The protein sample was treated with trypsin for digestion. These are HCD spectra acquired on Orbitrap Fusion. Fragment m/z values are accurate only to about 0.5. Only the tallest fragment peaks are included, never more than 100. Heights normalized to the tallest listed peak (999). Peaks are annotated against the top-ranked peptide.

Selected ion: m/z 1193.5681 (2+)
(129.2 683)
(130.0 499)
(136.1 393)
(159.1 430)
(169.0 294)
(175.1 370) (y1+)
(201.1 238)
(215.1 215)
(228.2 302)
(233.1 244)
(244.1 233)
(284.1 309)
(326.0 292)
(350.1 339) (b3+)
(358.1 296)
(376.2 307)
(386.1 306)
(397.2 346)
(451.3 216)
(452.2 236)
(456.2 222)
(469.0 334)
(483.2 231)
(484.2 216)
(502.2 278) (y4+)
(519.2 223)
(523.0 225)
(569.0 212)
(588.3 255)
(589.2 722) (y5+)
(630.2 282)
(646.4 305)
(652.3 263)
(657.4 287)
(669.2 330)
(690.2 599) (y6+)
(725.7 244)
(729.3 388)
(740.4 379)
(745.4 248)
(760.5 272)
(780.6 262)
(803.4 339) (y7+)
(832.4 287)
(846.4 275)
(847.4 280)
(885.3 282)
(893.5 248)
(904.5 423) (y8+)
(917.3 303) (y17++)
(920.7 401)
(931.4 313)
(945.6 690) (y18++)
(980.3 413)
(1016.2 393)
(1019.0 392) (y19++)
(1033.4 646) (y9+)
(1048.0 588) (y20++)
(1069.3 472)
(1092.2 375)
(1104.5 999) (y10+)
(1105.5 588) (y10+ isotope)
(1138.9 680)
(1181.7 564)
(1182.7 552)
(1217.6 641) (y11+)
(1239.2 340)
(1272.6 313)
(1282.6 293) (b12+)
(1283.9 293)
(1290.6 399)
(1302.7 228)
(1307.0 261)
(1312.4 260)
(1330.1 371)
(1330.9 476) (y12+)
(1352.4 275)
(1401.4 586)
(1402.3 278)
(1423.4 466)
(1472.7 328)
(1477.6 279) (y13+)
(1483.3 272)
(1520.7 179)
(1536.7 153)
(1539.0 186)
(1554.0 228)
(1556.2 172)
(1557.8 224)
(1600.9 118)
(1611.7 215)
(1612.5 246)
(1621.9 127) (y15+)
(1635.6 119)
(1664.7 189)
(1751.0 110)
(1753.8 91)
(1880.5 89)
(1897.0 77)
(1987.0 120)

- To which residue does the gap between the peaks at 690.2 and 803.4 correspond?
  The distance between the peaks is 113.2, which fits the residue mass of leucine or isoleucine (L/I), 113.1.

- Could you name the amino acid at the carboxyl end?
  It is arginine (R).

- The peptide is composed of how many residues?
  22 residues long.

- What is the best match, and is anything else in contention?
  YEGFGPNGSM[+15.9949]IIAETLTSNVNR
Conf.: 0.99
Other candidates: n/a

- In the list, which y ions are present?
  y1, y4, y5, y6, y7, y8, y9, y10, y11, y12, y13, y15, y17, y18, y19 and y20.